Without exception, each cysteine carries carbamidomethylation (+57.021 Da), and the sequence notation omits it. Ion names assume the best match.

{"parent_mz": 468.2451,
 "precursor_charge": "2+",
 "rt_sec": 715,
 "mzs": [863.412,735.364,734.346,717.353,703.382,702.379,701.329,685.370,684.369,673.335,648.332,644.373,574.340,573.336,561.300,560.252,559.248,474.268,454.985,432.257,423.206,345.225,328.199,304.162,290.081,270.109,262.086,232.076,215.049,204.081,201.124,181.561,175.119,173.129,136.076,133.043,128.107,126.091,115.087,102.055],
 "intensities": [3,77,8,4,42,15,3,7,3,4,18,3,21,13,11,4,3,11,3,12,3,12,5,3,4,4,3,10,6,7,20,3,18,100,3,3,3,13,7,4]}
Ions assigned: y1 +R (175.119), y2 +K(+42.01) (345.225), y3 +S (432.257), y4 +E (561.300), y5 +S (648.332), y6 +S (735.364), b2 +SL (201.124), y2-NH3 (328.199), y6-H2O (717.353), a2 (173.129), imm(E) (102.055), imm(K(ac)-NH3) (126.091)
Shortlist:
  SLSSESK(+42.01)R (99%)
Monoisotopic mass: 934.4720 Da; Error: +3.9 ppm; Matched intensity: 59%; Cleavages seen: 6 of 7; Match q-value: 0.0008; Protein match: Protein MON2 (MON2, P48563); Species: Saccharomyces cerevisiae

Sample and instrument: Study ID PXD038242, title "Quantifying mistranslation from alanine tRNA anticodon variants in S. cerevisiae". Source species: Saccharomyces cerevisiae. Conditions of this sample: material: cells; medium: medium lacking leucine and uracil. The peptides result from digestion with trypsin. How were the spectra acquired? On Orbitrap Eclipse, using HCD.